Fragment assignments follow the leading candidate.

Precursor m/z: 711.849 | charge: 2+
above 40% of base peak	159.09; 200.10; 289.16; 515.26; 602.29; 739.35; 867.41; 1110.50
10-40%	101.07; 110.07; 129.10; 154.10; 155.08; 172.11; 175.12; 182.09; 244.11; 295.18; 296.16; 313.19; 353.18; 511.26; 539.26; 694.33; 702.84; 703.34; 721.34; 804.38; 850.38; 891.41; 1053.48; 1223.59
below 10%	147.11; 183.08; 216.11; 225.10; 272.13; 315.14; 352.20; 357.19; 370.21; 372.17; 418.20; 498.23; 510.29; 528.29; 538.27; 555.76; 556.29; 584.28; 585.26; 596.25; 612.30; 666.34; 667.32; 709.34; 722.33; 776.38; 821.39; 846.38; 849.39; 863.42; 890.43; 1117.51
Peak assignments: 175.12 y1, 289.16 y2, 418.20 y3, 515.26 y4, 602.29 y5, 739.35 y6, 867.41 y7, 1053.48 y8, 1110.50 y9, 555.76 y9^2, 1223.59 y10, 612.30 y10^2, 200.10 b2, 313.19 b3, 370.21 b4, 556.29 b5, 272.13 y2-NH3, 498.23 y4-NH3, 584.28 y5-H2O, 585.26 y5-NH3, 721.34 y6-H2O, 722.33 y6-NH3, 849.39 y7-H2O, 850.38 y7-NH3, 182.09 b2-H2O, 183.08 b2-NH3, 295.18 b3-H2O, 296.16 b3-NH3, 352.20 b4-H2O, 353.18 b4-NH3, 538.27 b5-H2O, 539.26 b5-NH3, 666.34 b6-H2O, 667.32 b6-NH3, 804.38 b7-NH3, 890.43 b8-H2O, 891.41 b8-NH3, 1117.51 b10-NH3, 101.07 a1, 172.11 a2, 528.29 a5, 702.84 precursor-H2O^2, 703.34 precursor-NH3^2, 216.11 internal-GW-CO, 225.10 internal-HS, 244.11 internal-GW, 315.14 internal-WQ, 357.19 internal-LGW, 372.17 internal-GWQ, 110.07 imm. H, 159.09 imm. W
Interpretation: QALGWQHSPENR - confident, 99%
Mods: none
Theoretical neutral mass: 1421.6800 Da
Intensity explained: 90%
Bonds covered: 10 of 11
Order not fixed by the main ion series: Q1-A2

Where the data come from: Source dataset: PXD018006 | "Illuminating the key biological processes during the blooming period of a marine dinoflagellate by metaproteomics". The sample is from Prorocentrum donghaiense. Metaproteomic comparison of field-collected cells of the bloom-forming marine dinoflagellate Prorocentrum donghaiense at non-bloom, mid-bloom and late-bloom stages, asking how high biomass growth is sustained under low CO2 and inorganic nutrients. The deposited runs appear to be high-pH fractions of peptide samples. Recorded for this sample: material: cells (field phytoplankton); setting: coastal sea, dinoflagellate bloom area; extract: tryptic peptides, high-pH reversed-phase fraction. Peptides were generated by digestion with trypsin. MS/MS on Q Exactive HF, fragmentation by HCD.